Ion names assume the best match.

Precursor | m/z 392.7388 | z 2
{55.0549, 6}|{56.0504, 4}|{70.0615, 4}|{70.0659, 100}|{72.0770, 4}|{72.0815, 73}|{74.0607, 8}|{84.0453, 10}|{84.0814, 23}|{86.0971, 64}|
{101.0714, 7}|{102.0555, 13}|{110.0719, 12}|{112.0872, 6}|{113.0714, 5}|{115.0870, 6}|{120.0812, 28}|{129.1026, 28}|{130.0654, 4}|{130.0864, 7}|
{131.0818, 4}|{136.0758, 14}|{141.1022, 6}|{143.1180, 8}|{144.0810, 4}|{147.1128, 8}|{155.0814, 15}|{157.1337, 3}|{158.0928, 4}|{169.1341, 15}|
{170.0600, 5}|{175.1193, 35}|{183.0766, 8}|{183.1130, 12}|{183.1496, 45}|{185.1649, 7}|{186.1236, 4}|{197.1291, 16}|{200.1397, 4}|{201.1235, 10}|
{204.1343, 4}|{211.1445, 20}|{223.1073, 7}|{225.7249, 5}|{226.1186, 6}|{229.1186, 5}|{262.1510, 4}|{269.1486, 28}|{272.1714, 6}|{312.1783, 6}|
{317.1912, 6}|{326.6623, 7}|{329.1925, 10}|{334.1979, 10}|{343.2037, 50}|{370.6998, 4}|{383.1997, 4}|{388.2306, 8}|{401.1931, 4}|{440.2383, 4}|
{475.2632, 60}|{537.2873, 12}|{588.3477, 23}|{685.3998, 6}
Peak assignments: y1 = 175.1193, y3 = 317.1912, y4 = 388.2306, y5 = 475.2632, y6 = 588.3477, y7 = 685.3998, y7++ = 343.2037, b2 = 197.1291, y1-NH3 = 158.0928, y7-H2O++ = 334.1979, a2 = 169.1341, internal LS-H2O = 183.1130, internal PL-CO = 183.1496, internal LS = 201.1235, internal PL = 211.1445, imm(P) = 70.0659, imm(V) = 72.0815, imm(L/I) = 86.0971, imm(R-NH3) = 112.0872
Interpretation: VPLSAAAR (confidence 99%)
Theoretical neutral mass: 783.4603 Da; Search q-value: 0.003; Observed mass: 783.463 Da; Order not fixed by the main ion series: none

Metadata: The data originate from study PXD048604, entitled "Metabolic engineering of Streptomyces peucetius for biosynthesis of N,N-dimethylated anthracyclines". Species sampled: Streptomyces peucetius subsp. caesius. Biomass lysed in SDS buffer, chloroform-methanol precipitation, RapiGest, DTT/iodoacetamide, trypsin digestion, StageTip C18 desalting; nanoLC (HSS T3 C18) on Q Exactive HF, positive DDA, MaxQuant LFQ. Proteolytic enzyme: trypsin. These are HCD spectra acquired on Q Exactive HF.